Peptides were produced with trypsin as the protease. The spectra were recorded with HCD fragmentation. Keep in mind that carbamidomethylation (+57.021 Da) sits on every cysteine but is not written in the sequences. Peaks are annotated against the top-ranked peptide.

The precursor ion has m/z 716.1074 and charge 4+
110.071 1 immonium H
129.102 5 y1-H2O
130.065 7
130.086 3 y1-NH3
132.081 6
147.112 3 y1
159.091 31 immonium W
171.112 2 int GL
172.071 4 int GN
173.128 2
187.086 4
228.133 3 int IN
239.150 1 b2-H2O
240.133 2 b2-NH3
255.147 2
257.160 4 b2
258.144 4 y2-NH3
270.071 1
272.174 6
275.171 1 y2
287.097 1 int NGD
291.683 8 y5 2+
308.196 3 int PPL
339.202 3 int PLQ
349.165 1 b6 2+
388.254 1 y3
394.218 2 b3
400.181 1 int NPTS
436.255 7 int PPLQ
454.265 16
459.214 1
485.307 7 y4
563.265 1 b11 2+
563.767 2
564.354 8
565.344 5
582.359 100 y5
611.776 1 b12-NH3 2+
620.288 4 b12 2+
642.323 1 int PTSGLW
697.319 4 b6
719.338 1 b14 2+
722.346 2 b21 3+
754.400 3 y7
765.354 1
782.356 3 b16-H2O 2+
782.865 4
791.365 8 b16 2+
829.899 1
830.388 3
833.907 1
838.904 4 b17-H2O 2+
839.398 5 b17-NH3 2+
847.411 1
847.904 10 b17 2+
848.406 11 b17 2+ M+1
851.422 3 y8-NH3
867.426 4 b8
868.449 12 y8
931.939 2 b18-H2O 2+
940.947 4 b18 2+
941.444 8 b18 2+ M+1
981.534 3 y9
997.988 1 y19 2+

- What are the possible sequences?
  KQHSTN[Deamidated]GLSGNNPTSGLWINGDPPLQK (0.99)

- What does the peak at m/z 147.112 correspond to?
  That's y1 at m/z 147.112, in other words the last residue (K), charge 1+.

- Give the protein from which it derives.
  Ubiquitin carboxyl-terminal hydrolase 38 (USP38, Q8NB14), residues 948 to 974.